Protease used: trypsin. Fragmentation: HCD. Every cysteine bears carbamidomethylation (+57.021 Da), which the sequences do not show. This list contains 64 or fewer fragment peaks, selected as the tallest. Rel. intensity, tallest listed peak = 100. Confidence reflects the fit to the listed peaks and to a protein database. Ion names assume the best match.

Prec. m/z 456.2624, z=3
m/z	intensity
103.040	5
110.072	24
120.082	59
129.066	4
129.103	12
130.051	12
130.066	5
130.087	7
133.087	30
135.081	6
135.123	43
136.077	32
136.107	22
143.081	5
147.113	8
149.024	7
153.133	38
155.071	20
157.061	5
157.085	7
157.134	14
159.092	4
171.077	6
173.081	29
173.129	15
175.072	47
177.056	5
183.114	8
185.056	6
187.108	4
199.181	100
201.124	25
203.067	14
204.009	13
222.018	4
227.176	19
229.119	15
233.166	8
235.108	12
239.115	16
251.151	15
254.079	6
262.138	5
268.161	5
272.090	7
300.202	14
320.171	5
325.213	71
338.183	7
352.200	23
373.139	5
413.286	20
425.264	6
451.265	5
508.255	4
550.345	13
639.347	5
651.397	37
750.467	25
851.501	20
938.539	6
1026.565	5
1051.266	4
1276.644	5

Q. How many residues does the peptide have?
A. 12 residues long.

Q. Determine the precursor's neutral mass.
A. The m/z less the proton mass (1.00728), all multiplied by 3, is 1365.765 Da.

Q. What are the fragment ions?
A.
m/z 153.133: y1
m/z 300.202: y2
m/z 413.286: y3
m/z 550.345: y4
m/z 651.397: y5
m/z 750.467: y6
m/z 851.501: y7
m/z 938.539: y8
m/z 227.176: b2
m/z 135.123: y1-H2O
m/z 136.107: y1-NH3
m/z 199.181: a2
m/z 320.171: internal VTH-H2O
m/z 338.183: internal VTH
m/z 352.200: internal THL
m/z 451.265: internal VTHL
m/z 110.072: immonium H
m/z 120.082: immonium F

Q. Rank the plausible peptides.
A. LLDSSTVTHLFK[Label:13C(6)]
Match confidence: high

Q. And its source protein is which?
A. Proteasome subunit alpha type-6 (Psma6, Q9QUM9), residues 60 to 71.

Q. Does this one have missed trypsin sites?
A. The peptide contains none.